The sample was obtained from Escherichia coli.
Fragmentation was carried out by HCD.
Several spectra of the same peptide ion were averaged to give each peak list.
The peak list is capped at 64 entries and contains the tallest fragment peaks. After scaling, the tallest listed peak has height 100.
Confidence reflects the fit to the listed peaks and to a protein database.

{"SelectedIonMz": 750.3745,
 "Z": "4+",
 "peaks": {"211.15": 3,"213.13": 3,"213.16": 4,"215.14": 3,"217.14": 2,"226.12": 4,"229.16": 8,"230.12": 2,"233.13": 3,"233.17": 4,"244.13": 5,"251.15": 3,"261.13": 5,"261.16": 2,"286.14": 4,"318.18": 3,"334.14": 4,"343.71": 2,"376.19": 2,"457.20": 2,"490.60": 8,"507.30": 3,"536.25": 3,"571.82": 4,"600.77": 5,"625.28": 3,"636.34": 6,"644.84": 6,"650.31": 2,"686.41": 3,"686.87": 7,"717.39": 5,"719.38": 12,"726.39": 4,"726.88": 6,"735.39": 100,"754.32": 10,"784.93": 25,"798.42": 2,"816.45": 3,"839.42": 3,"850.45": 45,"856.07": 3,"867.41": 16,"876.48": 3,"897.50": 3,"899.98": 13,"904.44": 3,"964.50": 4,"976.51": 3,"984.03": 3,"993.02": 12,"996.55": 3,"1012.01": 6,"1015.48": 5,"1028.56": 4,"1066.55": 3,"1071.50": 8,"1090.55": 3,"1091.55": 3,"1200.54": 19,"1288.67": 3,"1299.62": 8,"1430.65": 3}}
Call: LHNMEELFGEVMVPTEEVVEIRGGQR
Probability: 99%
Modified residues: none
Intensity explained: 76%
Bond coverage: 15 of 25
Assigned peaks: 735.39 y13++, 850.45 y15++, 784.93 y14++, 1200.54 b10, 867.41 b7, 899.98 y16++, 993.02 y18++, 754.32 b6, 490.60 y13+++, 1299.62 b11, 1071.50 b9, 686.87 y12++, 726.88 y13-NH3++, 636.34 y11++, 600.77 b10++, 334.14 FGE internal, 726.39 y13-H2O++, 233.17 LF-CO internal, 571.82 y10++, 964.50 y17++, 286.14 GEV internal, 251.15 b2, 1430.65 b12, 897.50 y8-NH3, 1066.55 y19++, 625.28 b5, 536.25 b9++, 839.42 a7, 318.18 LFG internal, 507.30 y9++, 686.41 y6, 798.42 y7-NH3, 457.20 PTEE internal, 650.31 b11++, 261.16 LF internal, 343.71 y6++